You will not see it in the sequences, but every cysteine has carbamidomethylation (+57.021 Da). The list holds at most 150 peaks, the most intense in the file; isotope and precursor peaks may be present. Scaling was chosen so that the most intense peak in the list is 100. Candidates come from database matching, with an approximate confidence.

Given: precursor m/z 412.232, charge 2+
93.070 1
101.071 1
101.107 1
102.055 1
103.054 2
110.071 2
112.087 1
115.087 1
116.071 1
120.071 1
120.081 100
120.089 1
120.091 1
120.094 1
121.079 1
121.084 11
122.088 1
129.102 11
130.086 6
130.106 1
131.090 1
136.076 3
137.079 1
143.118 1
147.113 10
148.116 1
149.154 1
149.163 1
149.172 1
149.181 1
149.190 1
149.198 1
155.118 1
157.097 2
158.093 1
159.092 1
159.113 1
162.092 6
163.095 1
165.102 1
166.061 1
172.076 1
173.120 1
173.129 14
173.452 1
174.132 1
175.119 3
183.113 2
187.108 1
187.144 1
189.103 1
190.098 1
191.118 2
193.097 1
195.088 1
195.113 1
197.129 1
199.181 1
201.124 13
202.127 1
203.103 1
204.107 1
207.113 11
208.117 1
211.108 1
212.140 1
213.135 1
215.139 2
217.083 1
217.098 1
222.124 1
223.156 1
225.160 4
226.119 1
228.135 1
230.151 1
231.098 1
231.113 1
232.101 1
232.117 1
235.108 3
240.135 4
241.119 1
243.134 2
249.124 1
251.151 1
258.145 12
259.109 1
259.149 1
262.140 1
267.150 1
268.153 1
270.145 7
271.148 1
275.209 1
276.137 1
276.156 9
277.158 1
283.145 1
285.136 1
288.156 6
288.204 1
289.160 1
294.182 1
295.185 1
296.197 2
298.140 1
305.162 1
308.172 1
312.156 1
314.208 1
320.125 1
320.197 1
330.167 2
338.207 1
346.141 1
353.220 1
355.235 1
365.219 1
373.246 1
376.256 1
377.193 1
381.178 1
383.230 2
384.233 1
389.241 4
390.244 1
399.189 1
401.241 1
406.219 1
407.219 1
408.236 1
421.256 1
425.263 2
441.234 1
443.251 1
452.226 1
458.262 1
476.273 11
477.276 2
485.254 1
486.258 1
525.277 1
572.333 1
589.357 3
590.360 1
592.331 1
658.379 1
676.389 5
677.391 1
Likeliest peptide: FSISLEK, probability 99%
Intensity explained: 73%
Bonds covered: 6 of 6
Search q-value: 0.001
From protein: Bifunctional glycosyltransferase/methyltransferase (trmB, Q8R6G8)
Taxon: Fusobacterium nucleatum
Ion assignments: immonium F 120.081, SI-28 internal 173.129, SI internal 201.124, y2-18 258.145, y1-18 129.102, y4 476.273, a2 207.113, y1 147.113, y2 276.156, SIS-18 internal 270.145, y1-17 130.086, SIS internal 288.156, y6 676.389, y3 389.241, b2 235.108, y5 589.357, ISL-18 internal 296.197, SLE internal 330.167, LE internal 243.134, SI-18 internal 183.113, LE-28 internal 215.139, y4 isotope 477.276, y5(2+) 295.185, immonium E 102.055, y4-18 458.262, y2-18 isotope 259.149, SI-28 internal isotope 174.132, b2-18 217.098, y6 isotope 677.391, y1 isotope 148.116, SLE-18 internal 312.156, SI internal isotope 202.127, y5-17 572.333, y1-17 isotope 131.090, y5 isotope 590.360, y1-18 isotope 130.106, a2 isotope 208.117, SISL internal 401.241, y6-18 658.379, SIS-18 internal isotope 271.148, y2 isotope 277.158, SIS internal isotope 289.160, ISLE internal 443.251, ISL internal 314.208, immonium K 101.107, y3 isotope 390.244, a3 320.197

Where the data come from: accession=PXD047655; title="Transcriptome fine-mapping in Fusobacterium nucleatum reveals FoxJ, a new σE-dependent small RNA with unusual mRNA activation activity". Organism of origin: Fusobacterium nucleatum subsp. nucleatum ATCC 23726. Conditions of this sample: strain: ATCC 23726; material: cells; genome: NZ_CP028109.1. Proteins were subjected to digestion with trypsin. Recorded with HCD fragmentation (instrument: Orbitrap Fusion).